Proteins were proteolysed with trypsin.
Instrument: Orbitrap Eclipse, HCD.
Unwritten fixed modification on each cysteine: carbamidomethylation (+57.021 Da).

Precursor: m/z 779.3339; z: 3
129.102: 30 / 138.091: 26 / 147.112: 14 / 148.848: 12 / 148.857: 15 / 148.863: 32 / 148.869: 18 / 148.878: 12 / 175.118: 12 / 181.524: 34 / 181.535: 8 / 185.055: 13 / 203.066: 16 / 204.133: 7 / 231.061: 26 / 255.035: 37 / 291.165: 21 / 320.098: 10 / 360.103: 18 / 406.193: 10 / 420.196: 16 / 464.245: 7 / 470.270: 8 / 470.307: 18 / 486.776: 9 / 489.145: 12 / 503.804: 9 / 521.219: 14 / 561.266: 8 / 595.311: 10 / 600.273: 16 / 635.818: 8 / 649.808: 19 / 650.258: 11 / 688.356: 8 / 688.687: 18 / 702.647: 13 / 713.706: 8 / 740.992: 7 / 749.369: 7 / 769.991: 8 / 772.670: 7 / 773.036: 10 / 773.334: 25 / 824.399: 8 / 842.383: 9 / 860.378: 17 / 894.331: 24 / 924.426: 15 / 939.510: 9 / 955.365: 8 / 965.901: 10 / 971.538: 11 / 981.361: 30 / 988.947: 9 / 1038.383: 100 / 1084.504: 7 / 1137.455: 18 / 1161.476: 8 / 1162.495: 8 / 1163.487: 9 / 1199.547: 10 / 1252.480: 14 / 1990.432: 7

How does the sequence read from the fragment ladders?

The neutral mass of the precursor (m/z 779.3339, 3+) is 2334.980 Da.

The y ions, taken from the C-terminus, build up from water plus a proton (19.018):
y1 147.112: +128.094 = K
y2 204.133: +57.021 = G
y3 291.165: +87.032 = S
y4 406.193: +115.028 = D
y5 521.219: +115.026 = D
y6 650.258: +129.039 = E
y8 894.331: +244.073 = a gap, perhaps D + E, or M(+15.99) + P
y9 981.361: +87.030 = S
y10 1038.383: +57.022 = G
y11 1137.455: +99.072 = V
y12 1252.480: +115.025 = D
Spacing between the final y ion and MH+: 1083.51 = a stretch that the mass alone does not identify

b ladder from the N-terminus, baseline proton = 1.007:
b2 231.061: +230.054 = tentatively D + D
b3 360.103: +129.042 = E
b4 489.145: +129.042 = E
b ion 842.383: +353.238 = a stretch that the mass alone does not identify
b ion 1084.504: +242.121 = a gap, perhaps E + L/I, or K + N, or N + Q
b ion 1199.547: +115.043 = D

These singly charged ions give only part of the sequence: [230.054]EE[353.238][242.121]DVGS[244.073]EDDSGK.

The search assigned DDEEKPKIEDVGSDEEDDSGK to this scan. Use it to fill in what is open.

230.054: DD, 230.054 by calculation
353.238: KPK, 353.243 by calculation
242.121: IE, 242.127 by calculation
244.073: DE, 244.070 by calculation
Peptide mass: 2334.982 Da (calculated).

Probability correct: 99%
Fragment ions:
* 1038.383 = y10
* 129.102 = y1-H2O
* 981.361 = y9
* 231.061 = b2
* 773.334 = p-H2O^3
* 894.331 = y8
* 291.165 = y3
* 649.808 = b11^2
* 1137.455 = y11
* 360.103 = b3
* 860.378 = y16^2
* 600.273 = b10^2
* 203.066 = a2
* 924.426 = y17^2
* 521.219 = y5
* 1252.480 = y12
* 147.112 = y1
* 702.647 = y19^3
* 489.145 = b4
* 650.258 = y6
* 1199.547 = b10
* 406.193 = y4
* 965.901 = b17^2
* 988.947 = y18^2
* 842.383 = b7
* 1084.504 = b9
* 740.992 = y20^3
* 204.133 = y2